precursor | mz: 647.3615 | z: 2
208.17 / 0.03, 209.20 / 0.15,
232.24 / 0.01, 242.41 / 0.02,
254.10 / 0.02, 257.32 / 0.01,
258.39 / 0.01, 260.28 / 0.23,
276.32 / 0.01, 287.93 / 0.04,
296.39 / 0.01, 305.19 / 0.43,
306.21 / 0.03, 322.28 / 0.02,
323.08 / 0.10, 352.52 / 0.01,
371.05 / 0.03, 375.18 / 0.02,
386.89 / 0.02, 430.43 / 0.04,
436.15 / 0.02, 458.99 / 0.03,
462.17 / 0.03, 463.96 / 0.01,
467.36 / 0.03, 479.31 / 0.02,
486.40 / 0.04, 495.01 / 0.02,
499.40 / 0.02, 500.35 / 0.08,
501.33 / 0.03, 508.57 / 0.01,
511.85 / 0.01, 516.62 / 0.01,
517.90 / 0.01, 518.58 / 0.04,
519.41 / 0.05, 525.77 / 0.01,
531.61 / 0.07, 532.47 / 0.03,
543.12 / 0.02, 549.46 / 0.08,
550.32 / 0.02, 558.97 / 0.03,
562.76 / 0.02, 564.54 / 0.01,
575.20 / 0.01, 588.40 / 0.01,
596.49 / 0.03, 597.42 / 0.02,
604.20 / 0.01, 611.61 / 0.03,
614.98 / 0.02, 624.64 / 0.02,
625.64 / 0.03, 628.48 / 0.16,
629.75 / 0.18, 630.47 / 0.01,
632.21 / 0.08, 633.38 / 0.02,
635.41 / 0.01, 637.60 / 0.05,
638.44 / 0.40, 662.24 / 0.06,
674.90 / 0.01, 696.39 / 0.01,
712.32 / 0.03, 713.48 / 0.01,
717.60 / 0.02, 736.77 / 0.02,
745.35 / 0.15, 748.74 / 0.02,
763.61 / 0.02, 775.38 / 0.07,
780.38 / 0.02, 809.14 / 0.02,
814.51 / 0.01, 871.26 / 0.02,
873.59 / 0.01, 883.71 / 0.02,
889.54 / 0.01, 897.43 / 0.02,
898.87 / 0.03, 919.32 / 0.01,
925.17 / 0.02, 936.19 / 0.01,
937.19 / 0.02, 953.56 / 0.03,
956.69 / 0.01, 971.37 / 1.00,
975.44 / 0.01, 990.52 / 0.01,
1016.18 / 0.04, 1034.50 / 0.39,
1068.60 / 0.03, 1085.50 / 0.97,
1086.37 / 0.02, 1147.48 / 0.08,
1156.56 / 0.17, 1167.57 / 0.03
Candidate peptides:
- HANPVLLSSDLK (99%)
Molecular formula: C57H96N16O18 | Calculated mass: 1292.7089 Da | Explained intensity: 68% | Bond coverage: 9 of 11 | From protein: Heat shock protein (Os01g0180800, A0A8J8XXV6) | Organism: Oryza sativa | Residues whose order the peaks leave open: P4-V5, S9-D10
Matched peaks: b2+ at 209.20; y2+ at 260.28; b3-H2O+ at 305.19; b3+ at 323.08; y4+ at 462.17; y9++ at 486.40; b6+ at 632.21; b6+ iso1 at 633.38; prec-H2O++ at 638.44; y6+ at 662.24; b7+ at 745.35; y7+ at 775.38; y9-H2O+ at 953.56; y9+ at 971.37; b10+ at 1034.50; y10-NH3+ at 1068.60; y10+ at 1085.50; y10+ iso1 at 1086.37; b11+ at 1147.48; y11+ at 1156.56

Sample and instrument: In terms of species, the sample is from Oryza sativa. Conditions of this sample: material: undifferentiated cultured cells; extract: tryptic digest; fraction: IEF fraction 4. Enzyme: trypsin. Measured on LTQ Orbitrap. Fragment tolerance: 0.5 m/z.